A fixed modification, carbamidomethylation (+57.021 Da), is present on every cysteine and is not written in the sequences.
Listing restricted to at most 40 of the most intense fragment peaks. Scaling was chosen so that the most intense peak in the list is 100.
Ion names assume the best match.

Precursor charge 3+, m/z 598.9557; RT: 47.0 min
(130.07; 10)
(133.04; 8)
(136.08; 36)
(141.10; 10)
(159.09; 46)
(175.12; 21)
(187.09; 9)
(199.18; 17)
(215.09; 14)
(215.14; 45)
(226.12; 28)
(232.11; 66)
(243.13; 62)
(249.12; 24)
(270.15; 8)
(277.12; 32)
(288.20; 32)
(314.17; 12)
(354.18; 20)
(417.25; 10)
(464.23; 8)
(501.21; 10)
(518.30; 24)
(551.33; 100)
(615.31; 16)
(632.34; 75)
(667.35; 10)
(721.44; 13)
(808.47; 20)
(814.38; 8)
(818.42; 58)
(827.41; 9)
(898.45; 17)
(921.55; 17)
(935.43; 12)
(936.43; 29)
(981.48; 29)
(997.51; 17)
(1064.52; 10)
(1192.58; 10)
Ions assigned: [(175.12, "y1"), (288.20, "y2"), (417.25, "y3"), (518.30, "y4"), (632.34, "y5"), (818.42, "y6"), (981.48, "y7"), (243.13, "b2"), (314.17, "b3"), (667.35, "b6"), (814.38, "b7"), (615.31, "y5-NH3"), (1064.52, "y8-CH4SO"), (1192.58, "y9-CH4SO"), (215.14, "a2"), (226.12, "internal PQ"), (354.18, "internal PQQ"), (501.21, "internal PQQM(ox)"), (136.08, "immonium Y"), (159.09, "immonium W")]
What it could be:
* LEAPQQM(ox)YWNTELR (confident, 99%)
Modified residues: oxidation on M7
Calculated monoisotopic mass: 1793.8407 Da
Precursor mass error: +2.6 ppm
Share of listed intensity explained: 56%
Backbone bonds with an ion: 10 of 13
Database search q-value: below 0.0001
Observed mass: 1793.845 Da
Order not fixed by the main ion series: L1-E2, P4-Q6

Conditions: For digestion, trypsin was used. Tandem mass spectra were obtained by HCD.